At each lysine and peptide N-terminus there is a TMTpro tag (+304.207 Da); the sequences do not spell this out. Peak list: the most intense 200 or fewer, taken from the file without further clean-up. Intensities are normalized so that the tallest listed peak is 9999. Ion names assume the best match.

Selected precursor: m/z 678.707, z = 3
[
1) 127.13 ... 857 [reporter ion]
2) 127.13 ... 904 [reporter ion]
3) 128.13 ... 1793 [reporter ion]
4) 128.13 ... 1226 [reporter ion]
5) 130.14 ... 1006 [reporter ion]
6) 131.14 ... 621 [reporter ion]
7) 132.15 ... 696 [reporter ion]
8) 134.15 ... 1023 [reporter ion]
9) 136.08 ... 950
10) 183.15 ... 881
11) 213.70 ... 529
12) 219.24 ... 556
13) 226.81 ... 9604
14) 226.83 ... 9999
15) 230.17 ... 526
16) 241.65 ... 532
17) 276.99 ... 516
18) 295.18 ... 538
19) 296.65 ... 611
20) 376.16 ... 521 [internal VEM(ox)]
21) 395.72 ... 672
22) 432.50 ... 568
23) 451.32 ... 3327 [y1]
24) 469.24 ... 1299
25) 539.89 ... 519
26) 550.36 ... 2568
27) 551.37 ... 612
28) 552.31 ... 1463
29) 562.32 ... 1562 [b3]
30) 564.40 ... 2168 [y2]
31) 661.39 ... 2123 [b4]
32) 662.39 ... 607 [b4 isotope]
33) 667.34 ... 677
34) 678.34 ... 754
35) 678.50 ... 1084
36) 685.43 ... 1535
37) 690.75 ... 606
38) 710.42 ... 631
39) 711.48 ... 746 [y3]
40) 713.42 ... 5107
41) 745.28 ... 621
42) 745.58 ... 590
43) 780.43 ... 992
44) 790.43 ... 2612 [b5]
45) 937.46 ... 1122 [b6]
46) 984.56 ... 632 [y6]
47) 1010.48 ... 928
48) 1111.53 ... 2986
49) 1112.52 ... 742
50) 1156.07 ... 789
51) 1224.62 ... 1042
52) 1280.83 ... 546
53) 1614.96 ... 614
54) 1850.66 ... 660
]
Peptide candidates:
1. GAEVEM(ox)LSADFLK (prob. 99%)
PTMs: oxidation on M6; Intensity explained: 30%

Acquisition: Protease: trypsin. Instrument for these spectra: Orbitrap Fusion Lumos.